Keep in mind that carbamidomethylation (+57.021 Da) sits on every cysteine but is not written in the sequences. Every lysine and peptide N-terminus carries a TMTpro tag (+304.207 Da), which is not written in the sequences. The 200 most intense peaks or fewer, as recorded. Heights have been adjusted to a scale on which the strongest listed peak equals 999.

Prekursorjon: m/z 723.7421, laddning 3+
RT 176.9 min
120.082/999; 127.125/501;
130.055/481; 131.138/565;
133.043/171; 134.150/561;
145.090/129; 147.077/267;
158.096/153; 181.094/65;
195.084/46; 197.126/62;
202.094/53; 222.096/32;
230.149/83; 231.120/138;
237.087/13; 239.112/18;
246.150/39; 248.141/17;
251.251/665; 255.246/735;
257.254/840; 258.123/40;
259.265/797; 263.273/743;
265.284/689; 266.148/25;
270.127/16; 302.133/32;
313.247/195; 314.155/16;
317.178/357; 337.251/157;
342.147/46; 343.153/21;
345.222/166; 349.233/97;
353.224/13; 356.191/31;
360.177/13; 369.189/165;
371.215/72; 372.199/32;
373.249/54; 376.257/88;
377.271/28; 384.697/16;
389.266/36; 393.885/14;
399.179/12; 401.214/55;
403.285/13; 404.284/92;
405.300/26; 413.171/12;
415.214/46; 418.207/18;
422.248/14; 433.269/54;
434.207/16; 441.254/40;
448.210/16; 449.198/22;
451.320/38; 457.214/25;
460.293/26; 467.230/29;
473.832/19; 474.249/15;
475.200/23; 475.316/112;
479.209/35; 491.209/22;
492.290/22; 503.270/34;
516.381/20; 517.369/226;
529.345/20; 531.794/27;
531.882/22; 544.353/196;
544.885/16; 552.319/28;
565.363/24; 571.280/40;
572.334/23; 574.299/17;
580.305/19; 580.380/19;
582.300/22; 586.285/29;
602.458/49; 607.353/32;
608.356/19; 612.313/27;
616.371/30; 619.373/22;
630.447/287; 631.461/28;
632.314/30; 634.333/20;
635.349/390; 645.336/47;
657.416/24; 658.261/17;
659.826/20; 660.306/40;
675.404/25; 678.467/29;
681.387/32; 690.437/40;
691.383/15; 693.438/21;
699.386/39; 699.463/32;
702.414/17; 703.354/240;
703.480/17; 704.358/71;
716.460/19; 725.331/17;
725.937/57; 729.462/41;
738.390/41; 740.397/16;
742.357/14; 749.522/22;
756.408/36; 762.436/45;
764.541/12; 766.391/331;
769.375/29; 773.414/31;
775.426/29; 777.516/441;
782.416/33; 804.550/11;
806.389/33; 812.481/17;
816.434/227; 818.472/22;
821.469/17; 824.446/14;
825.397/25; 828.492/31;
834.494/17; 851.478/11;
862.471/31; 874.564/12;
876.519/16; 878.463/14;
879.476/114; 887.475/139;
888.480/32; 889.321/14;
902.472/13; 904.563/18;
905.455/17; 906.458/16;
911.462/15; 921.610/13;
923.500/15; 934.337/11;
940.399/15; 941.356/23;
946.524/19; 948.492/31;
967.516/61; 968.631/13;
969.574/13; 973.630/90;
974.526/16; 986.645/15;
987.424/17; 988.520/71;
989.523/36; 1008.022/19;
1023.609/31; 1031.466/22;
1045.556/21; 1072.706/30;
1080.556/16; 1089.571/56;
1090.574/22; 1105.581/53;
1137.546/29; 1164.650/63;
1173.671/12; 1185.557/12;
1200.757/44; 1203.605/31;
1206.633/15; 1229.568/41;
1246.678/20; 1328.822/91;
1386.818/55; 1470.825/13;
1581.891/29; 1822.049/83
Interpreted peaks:
y(1) +Q 147.077
b(1) +V 404.284
b(2) +L 517.369
b(3) +I 630.447
b(4) +F 777.516
b(5) +P 874.564
b(6) +V 973.630
b(7) +V 1072.706
b(8) +Q 1200.757
b(9) +Q 1328.822
a(3) 602.458
a(4) 749.522
Imm-F 120.082
tag reporter 127.125
tag reporter 131.138
tag reporter 134.150
Suggested sequence: VLIFPVVQQFTEAFVQ
Confidence in the match: 65%

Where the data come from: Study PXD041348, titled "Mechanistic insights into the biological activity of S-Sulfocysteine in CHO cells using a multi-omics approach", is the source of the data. Taxon: Cricetulus griseus. Conditions of this sample: run type: fraction series; strain: CHO-K1 GS; material: cells; extract: tryptic peptides, high pH reversed-phase fraction; fraction: fraction 4. The protease here was trypsin. Mass spectrometer: timsTOF Pro.